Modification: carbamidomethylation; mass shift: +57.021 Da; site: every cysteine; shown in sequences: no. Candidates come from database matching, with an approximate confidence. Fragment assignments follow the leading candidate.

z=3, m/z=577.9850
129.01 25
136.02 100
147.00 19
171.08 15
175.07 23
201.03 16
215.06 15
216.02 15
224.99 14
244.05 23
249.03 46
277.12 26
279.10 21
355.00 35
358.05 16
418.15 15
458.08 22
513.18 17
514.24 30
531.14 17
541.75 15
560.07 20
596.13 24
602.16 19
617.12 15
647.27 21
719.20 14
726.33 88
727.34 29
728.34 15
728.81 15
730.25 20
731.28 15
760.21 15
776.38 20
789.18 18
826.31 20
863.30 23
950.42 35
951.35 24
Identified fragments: {"y1 +R": 175.07, "y3++ +LI": 201.03, "y4 +L": 514.24, "y6 +PD": 726.33, "y7 +H": 863.30, "y8 +S": 950.42, "y11++ +AGI": 596.13, "y12++ +T": 647.27, "y13++ +Y": 728.81, "b2 +YL": 277.12, "a2": 249.03, "a4": 513.18, "imm(Y)": 136.02, "y6 iso1": 727.34, "y8 iso1": 951.35}
Peptide call: YLYTAGISHPDLLIR
Probability correct: 99%
Modified residues: none | Chemical formula: C81H126N20O22 | Monoisotopic mass: 1730.9356 Da | Mass error: -1.4 ppm | Bond coverage: 9 of 14 | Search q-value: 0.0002 | Observed mass: 1730.933 Da | Order taken from the database: Y1-L2, A5-I7, P10-D11

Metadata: The sample analysed here came from Trichodesmium erythraeum IMS101. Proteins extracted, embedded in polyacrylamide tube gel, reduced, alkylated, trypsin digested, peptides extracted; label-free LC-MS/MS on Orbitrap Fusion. Sample details: strain: IMS101. The protease used was trypsin. The experiment used Orbitrap Fusion as its mass spectrometer. Low-resolution MS/MS; allow 0.5 m/z on fragment masses.